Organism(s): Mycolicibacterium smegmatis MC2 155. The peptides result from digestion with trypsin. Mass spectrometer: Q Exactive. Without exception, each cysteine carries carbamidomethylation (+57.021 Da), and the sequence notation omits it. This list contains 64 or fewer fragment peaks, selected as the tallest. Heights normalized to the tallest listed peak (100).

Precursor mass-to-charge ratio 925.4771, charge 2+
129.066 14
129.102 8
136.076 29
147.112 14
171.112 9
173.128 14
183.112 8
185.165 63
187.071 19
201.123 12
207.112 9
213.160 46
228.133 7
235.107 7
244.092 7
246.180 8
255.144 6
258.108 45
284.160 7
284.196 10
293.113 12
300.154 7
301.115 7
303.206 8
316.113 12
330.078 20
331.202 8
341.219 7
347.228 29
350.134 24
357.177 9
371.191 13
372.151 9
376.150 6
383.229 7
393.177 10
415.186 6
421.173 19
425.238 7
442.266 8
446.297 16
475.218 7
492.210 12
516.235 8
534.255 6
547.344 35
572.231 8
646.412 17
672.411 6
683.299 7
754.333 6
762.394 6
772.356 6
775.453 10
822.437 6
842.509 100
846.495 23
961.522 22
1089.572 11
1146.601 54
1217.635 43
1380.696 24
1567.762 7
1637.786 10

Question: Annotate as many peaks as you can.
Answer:
int. AG: 129.066
y(1)-H2O+: 129.102
Imm-Y: 136.076
y(1)+: 147.112
int. VA: 171.112
int. VT-CO: 173.128
int. VT-H2O: 183.112
a(2)+: 185.165
int. GE: 187.071
int. VT: 201.123
int. YA-CO: 207.112
b(2)+: 213.160
int. VAG: 228.133
int. YA: 235.107
int. QD: 244.092
y(2)+: 246.180
int. AGE: 258.108
b(3)+: 284.196
int. EY: 293.113
int. AEV: 300.154
int. GQD: 301.115
int. DAE: 316.113
b(4)+: 341.219
y(3)+: 347.228
int. GEY: 350.134
int. VAGE: 357.177
int. AGQD: 372.151
int. AGEY: 421.173
y(4)+: 446.297
y(5)+: 547.344
y(6)+: 646.412
y(7)+: 775.453
y(8)+: 846.495
y(9)+: 961.522
y(10)+: 1089.572
y(11)+: 1146.601
y(12)+: 1217.635
y(13)+: 1380.696
y(16)+: 1637.786

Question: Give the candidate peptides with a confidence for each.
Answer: LVAGEYAGQDAEVTVTVK
Match confidence: very strong, 99%

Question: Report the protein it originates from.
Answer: Trigger factor (tig, A0R199), residues 218 to 235.

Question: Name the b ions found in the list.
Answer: b2, b3 and b4.

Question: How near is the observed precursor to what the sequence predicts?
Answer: Compared with the calculated m/z (925.4807), the error amounts to -3.9 ppm.